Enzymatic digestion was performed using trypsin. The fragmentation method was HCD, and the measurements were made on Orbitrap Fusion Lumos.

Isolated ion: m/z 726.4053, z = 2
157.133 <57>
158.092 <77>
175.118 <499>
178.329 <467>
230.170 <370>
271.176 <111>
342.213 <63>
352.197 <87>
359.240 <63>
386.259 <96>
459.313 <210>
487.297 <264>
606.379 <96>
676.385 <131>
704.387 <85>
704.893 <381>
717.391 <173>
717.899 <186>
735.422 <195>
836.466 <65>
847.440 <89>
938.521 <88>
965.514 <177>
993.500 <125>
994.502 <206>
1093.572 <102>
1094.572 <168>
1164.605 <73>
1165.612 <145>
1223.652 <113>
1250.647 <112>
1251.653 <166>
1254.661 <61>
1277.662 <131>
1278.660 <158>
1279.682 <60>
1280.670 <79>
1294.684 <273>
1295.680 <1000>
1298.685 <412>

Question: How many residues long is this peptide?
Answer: Residue count: 10.

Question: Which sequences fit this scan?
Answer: TK(+229.16)FETEQALR - firm

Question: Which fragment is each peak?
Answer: 175.118 y1 | 359.240 y3 | 487.297 y4 | 717.391 y6 | 993.500 y8 | 459.313 b2 | 606.379 b3 | 735.422 b4 | 836.466 b5 | 965.514 b6 | 1093.572 b7 | 1164.605 b8 | 158.092 y1-NH3 | 271.176 y2-NH3 | 342.213 y3-NH3 | 717.899 prec-NH3++ | 230.170 whole tag

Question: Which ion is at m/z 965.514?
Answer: The peak at m/z 965.514 is b6: the first 6 residues (TKFETE), charge 1+.

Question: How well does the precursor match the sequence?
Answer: By calculation the m/z is 726.4064, which means an error of -1.5 ppm.

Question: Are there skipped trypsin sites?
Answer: Cleavage did not occur after K2; the total is 1.

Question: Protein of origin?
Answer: Keratin, type I cytoskeletal 17 (KRT17, Q04695), residues 171 to 180 (shared; other genes: 1).